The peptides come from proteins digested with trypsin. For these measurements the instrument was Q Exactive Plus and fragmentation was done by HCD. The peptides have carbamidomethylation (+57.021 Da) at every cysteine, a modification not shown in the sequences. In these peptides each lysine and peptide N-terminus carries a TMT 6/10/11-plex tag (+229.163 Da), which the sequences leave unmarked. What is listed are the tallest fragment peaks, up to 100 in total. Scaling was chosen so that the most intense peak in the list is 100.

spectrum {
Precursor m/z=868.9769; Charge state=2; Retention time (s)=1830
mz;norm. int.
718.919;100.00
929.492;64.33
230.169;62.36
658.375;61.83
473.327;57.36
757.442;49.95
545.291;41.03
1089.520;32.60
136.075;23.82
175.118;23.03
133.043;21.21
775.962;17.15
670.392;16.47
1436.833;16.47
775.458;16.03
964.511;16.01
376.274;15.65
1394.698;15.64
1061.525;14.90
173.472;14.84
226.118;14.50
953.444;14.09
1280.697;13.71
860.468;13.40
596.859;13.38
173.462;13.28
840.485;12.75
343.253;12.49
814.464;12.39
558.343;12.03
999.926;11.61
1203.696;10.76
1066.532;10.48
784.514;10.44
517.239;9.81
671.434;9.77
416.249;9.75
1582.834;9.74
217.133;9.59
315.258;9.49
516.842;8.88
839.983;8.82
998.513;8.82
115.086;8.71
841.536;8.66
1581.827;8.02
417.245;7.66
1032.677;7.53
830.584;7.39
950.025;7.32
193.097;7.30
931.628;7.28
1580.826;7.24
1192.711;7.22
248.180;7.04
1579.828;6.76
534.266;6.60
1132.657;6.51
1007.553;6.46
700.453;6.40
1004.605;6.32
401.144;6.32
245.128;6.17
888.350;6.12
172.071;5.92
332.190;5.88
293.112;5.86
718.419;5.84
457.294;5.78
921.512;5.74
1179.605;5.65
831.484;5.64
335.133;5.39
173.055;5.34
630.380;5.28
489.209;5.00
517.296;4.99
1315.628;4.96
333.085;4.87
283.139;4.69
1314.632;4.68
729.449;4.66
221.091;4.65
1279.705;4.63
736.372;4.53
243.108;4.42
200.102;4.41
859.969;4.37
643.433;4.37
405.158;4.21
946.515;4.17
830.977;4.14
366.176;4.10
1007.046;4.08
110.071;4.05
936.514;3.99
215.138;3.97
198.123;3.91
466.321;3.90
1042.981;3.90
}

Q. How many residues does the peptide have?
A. Length: 13 residues.

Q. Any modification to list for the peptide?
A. No, none.

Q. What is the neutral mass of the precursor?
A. 1735.939 Da, where the mass equals 2 times (m/z − 1.00728).

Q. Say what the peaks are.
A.
175.118	y1+ +R
534.266	y4+ +PFD
953.444	y8+
1066.532	y9+ +L
1179.605	y10+ +L
1394.698	y12+ +NT
343.253	b1+ +I
457.294	b2+ +N
558.343	b3+ +T
671.434	b4+ +L
784.514	b5+ +L
841.536	b6+ +G
1004.605	b7+ +Y
1132.657	b8+ +Q
1203.696	b9+ +A
517.239	y4-NH3+
315.258	a1+
643.433	a4+
859.969	parent-H2O++
860.468	parent-NH3++
136.075	imm Y
230.169	intact tag

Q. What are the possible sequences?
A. INTLLGYQAPFDR
Confidence: 99%

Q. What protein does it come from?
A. Putative holocytochrome-c1 synthase (CTHT_0020930_2, P9WES7, Chaetomium thermophilum), residues 217 to 229.